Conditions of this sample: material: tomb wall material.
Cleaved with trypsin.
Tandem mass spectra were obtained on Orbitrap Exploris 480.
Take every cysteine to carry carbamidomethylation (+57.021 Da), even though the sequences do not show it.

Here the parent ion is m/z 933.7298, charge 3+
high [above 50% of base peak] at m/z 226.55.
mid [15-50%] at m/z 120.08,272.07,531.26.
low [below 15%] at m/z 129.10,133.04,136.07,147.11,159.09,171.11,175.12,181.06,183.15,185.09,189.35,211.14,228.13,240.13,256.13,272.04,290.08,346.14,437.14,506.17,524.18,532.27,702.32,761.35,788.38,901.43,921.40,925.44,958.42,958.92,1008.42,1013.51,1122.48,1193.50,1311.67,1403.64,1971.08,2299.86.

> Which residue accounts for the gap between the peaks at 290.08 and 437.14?
The peaks are 147.06 apart, matching phenylalanine (F) with residue mass 147.07.

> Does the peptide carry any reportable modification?
Yes, it bears acetylation on the N-terminus.

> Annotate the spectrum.
- 175.12: y(1)
- 531.26: y(4)
- 761.35: y(6)
- 921.40: y(7)
- 1008.42: y(8)
- 1122.48: y(9)
- 1193.50: y(10)
- 1403.64: y(12)
- 702.32: y(12)^2+
- 958.42: y(17)^2+
- 290.08: b(2)
- 437.14: b(3)
- 524.18: b(4)
- 272.07: b(2)-18
- 506.17: b(4)-18
- 183.15: internal-PL-28
- 185.09: internal-SP
- 211.14: internal-PL
- 120.08: imm. F
- 133.04: imm. C(cam)
- 958.92: y(17)^2+ isotope

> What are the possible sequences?
[+42.0106]-SCFSLCSPCGPTPLANSCTEPCVR
Match confidence: 99%
Lower-ranked matches: none close

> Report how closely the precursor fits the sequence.
Taking 933.7270 as the calculated m/z, the error equals +3.0 ppm.